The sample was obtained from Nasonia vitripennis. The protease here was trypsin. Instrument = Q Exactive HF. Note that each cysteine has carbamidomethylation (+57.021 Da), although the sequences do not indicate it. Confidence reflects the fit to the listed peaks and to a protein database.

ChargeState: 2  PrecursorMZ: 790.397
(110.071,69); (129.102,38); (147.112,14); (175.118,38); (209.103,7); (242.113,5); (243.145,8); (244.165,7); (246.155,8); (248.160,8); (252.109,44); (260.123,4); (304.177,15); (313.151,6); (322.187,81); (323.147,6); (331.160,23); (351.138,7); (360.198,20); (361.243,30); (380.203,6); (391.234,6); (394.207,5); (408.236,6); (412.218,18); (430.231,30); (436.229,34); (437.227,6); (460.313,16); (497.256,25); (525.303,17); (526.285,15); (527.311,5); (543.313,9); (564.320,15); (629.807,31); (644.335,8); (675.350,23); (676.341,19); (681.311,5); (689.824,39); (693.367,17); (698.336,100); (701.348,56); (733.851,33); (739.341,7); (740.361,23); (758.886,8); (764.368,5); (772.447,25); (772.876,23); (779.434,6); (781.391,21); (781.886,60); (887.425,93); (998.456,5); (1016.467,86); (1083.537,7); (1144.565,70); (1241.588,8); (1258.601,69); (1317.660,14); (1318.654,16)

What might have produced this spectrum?
* LAHNKEWGFHNAR: 0.99

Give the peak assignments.
698.336 = y11++, 887.425 = y7, 1016.467 = y8, 322.187 = b3, 1144.565 = y9, 1258.601 = y10, 110.071 = immonium H, 781.886 = parent-NH3++, 701.348 = y6, 252.109 = internal HN, 689.824 = y11-NH3++, 175.118 = y1, 436.229 = b4, 733.851 = y12++, 629.807 = y10++, 497.256 = y4, 675.350 = b6-H2O, 781.391 = parent-H2O++, 360.198 = y3, 676.341 = b6-NH3, 693.367 = b6, 304.177 = b3-H2O, 564.320 = b5, 243.145 = internal NK, 1241.588 = y10-NH3, 644.335 = y5, 246.155 = y2, 1083.537 = b9, 209.103 = internal AH, 323.147 = internal AHN, 380.203 = internal HNK, 408.236 = a4, 998.456 = y8-H2O

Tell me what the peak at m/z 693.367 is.
Ion: b6. m/z: 693.367. Corresponds to the first 6 residues (LAHNKE), charge 1+.

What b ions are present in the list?
b3, b4, b5, b6 and b9.

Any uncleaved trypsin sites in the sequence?
1, namely after K5.

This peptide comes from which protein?
Actin-interacting protein 1 (A0A7M7PXV1), residues 518 to 530 (other genes whose proteins hold it: 1).